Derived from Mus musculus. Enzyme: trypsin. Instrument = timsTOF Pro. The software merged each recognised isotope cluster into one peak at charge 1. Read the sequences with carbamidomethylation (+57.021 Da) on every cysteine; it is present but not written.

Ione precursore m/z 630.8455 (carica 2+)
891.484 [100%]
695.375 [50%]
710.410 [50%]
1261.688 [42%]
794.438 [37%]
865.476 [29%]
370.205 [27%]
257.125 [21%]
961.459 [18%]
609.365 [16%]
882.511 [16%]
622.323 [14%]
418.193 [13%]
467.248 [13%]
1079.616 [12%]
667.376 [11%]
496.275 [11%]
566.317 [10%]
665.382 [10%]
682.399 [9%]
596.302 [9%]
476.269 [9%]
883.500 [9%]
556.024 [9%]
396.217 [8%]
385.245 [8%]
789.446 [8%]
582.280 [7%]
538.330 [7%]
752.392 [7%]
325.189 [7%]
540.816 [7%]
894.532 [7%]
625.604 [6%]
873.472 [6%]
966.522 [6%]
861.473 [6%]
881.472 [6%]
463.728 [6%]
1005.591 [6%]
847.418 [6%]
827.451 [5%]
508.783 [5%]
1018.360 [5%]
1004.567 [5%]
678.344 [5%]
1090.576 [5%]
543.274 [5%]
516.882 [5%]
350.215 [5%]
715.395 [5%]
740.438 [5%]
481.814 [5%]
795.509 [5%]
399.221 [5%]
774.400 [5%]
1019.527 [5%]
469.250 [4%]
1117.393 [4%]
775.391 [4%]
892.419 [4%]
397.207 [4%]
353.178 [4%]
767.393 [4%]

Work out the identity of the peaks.
396.217: y(2)
467.248: y(3)
566.317: y(4)
665.382: y(5)
891.484: y(7)
1004.567: y(8)
257.125: b(3)
370.205: b(4)
596.302: b(6)
695.375: b(7)
794.438: b(8)
865.476: b(9)
1079.616: b(10)
873.472: y(7)-H2O
353.178: b(4)-NH3
678.344: b(7)-NH3
667.376: a(7)
622.323: precursor-NH3++
385.245: internal-VAK[+86.0368]
399.221: internal-EVVA
496.275: internal-PEVVA
710.410: internal-PEVVAK[+86.0368]

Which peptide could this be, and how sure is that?
GQALPEVVAK[+86.0368]Y, probability 90%